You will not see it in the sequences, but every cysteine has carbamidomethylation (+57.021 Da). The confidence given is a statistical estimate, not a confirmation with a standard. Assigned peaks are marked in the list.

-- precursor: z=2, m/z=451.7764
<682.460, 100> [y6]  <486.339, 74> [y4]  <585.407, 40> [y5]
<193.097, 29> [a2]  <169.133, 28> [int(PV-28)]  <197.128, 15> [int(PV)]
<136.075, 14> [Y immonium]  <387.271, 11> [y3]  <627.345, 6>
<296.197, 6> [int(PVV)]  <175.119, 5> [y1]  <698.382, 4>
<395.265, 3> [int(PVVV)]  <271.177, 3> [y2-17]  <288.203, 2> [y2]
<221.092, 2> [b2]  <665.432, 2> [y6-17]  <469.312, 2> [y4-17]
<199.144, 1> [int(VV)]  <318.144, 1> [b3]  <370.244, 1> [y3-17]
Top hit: GYPVVVIR (prob. 0.99)
Explained intensity: 97%
Cleavages seen: 6 of 7
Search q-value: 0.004
Measured neutral mass: 901.538 Da

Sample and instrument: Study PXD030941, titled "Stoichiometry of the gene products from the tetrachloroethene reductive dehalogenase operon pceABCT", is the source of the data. Digestion enzyme: trypsin. What were the spectra measured on? Orbitrap Exploris 480.